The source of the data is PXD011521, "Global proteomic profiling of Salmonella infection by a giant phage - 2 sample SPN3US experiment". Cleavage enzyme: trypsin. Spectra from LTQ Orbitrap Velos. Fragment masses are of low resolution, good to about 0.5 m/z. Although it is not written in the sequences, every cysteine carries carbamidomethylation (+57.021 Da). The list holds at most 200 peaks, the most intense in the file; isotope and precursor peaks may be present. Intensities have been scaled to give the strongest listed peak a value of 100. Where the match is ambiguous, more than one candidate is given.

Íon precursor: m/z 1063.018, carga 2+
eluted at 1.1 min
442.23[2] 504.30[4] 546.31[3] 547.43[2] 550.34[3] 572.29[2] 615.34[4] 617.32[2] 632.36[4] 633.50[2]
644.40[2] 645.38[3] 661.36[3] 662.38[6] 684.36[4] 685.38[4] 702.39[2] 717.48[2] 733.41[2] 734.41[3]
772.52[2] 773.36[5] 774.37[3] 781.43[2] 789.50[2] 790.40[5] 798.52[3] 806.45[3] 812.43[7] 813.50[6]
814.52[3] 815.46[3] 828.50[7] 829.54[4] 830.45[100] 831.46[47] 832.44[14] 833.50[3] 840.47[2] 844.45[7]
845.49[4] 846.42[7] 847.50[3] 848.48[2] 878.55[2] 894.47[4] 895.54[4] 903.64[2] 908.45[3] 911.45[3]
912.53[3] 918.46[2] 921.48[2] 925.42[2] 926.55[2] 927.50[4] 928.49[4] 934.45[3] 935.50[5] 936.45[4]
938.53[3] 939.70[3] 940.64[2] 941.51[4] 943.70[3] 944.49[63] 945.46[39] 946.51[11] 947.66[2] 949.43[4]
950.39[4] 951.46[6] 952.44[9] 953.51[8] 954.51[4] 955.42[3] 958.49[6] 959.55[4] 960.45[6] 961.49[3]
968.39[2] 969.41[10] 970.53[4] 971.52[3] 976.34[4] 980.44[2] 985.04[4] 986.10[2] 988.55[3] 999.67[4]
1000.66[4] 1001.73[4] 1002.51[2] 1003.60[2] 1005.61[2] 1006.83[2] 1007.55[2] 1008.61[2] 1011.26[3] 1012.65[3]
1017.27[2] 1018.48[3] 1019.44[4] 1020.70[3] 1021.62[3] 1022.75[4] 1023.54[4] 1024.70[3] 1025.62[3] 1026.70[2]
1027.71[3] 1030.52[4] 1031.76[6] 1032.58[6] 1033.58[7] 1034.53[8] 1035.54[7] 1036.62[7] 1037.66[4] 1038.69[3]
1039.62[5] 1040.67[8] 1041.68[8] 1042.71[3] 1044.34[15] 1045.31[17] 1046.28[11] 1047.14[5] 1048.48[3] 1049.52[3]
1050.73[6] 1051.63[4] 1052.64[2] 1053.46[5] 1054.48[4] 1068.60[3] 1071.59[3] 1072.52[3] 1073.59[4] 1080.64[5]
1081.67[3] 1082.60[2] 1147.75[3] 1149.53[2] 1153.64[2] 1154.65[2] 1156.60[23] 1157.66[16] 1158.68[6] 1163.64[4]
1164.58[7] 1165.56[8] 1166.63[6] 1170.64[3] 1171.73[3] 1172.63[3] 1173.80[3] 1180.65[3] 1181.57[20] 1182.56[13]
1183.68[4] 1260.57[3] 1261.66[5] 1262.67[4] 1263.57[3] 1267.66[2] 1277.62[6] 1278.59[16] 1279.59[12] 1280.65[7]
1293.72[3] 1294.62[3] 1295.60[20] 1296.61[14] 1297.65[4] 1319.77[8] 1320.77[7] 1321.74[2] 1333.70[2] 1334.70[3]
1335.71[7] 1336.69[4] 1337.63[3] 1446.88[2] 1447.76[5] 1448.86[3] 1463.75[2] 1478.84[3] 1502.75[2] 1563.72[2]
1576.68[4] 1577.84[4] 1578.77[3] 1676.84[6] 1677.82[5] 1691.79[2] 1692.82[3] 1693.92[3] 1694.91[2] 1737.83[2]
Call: unknown